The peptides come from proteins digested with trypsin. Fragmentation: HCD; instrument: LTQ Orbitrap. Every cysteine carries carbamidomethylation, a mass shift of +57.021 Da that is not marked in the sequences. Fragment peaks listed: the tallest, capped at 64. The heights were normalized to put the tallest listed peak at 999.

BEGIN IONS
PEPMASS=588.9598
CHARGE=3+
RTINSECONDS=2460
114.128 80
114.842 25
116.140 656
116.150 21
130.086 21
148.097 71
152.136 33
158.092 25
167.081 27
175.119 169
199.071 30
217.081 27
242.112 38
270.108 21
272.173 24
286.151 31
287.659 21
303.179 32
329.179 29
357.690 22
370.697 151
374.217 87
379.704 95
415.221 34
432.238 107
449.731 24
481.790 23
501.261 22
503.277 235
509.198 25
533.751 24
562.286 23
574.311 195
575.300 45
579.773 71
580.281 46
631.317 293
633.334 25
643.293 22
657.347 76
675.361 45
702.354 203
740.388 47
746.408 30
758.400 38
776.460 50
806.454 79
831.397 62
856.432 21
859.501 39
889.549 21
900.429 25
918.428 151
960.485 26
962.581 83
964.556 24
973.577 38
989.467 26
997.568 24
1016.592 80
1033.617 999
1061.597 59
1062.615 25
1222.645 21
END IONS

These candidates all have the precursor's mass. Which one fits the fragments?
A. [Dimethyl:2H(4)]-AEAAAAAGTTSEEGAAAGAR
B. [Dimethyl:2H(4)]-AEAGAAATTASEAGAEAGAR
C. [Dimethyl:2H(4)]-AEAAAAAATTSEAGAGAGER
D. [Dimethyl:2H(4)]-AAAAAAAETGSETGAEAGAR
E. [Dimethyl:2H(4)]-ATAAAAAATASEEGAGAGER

[Dimethyl:2H(4)]-AEAGAAATTASEAGAEAGAR (B).

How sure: 0.90
What each peak is:
- 631.317: y7
- 503.277: b6
- 702.354: y8
- 574.311: b7
- 175.119: y1
- 918.428: y10
- 432.238: b5
- 374.217: y4
- 657.347: b8-H2O
- 831.397: y9
- 675.361: b8
- 758.400: b9-H2O
- 303.179: y3
- 286.151: y3-NH3
- 989.467: y11
- 158.092: y1-NH3